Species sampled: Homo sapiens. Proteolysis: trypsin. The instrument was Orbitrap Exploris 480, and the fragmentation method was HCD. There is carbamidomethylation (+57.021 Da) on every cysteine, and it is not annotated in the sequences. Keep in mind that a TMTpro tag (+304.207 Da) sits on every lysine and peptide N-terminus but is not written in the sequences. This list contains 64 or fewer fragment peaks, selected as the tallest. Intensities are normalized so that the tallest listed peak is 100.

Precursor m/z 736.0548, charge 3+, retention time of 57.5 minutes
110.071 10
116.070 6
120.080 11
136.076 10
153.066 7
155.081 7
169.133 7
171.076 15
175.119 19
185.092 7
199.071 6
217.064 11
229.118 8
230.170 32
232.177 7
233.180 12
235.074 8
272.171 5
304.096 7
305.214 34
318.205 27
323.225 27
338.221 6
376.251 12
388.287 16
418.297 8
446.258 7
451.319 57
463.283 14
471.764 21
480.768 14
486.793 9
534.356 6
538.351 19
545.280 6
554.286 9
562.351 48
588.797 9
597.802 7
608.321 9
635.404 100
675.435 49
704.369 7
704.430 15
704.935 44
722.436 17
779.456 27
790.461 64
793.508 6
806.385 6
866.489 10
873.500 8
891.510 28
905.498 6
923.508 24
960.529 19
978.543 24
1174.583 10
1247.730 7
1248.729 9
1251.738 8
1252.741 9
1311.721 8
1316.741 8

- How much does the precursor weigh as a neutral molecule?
  Subtract 1.00728 from the m/z and multiply the result by 3: 2205.143 Da.

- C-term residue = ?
  K (lysine).

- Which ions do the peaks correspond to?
  internal SP at 185.09, internal SM[Oxidation]-H2O at 217.06, internal LD at 229.12, internal SM[Oxidation] at 235.07, tag ion at 305.21, y3^2+ at 318.21, b1 at 376.25, y1 at 451.32, b2 at 463.28, a3 at 534.36, y2 at 538.35, b3 at 562.35, y3 at 635.40, b4 at 675.44, y4-H2O at 704.43, y4 at 722.44, y5 at 779.46, b5 at 790.46, y6 at 866.49, b6-H2O at 873.50, b6 at 891.51, y7-H2O at 905.50, y7 at 923.51, b7-H2O at 960.53, b7 at 978.54

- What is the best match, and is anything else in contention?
  ASVLDTSM[Oxidation]SAGSGSPSK 0.99

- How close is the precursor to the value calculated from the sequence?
  Calculated m/z: 736.0554; error: -0.8 ppm.

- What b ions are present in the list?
  b1, b2, b3, b4, b5, b6 and b7.